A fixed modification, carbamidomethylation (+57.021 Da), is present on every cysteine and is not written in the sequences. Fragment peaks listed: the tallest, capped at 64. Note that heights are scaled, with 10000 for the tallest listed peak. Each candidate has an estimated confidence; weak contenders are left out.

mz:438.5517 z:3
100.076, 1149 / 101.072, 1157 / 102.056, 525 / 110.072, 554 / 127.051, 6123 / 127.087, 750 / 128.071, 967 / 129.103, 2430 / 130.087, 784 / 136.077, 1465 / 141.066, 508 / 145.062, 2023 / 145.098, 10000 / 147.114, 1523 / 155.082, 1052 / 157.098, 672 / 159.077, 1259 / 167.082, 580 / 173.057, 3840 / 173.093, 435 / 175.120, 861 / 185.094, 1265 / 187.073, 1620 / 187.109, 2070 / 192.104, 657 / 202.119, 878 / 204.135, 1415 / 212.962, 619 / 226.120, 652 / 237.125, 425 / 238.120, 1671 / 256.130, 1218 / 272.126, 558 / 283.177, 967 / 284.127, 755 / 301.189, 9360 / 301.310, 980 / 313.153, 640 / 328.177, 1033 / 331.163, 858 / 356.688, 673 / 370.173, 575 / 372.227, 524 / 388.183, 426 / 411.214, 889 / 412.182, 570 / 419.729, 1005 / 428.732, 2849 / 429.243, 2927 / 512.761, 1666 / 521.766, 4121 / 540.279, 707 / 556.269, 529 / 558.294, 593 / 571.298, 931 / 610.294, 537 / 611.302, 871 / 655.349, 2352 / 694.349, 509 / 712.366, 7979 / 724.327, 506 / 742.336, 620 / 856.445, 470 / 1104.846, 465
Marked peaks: nothing assigned
Rank 1: no peptide assigned
Precursor neutral mass: 1312.633 Da

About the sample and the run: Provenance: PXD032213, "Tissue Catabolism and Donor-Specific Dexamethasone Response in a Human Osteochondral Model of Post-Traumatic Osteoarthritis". organism=Homo sapiens. Recorded for this sample: material: explant culture medium; clinical group: normal (Collins grade 0-1); treatment: mechanical injury + TNF-alpha/IL-6/sIL-6R; dose: 60% strain impact; 25 ng/mL TNF-alpha + 50 ng/mL IL-6 + 250 ng/mL sIL-6R; time: pooled medium days 3-21; medium: low-glucose phenol red-free DMEM. Enzymatic digestion was performed using trypsin. Data were collected with HCD fragmentation on Q Exactive HF-X.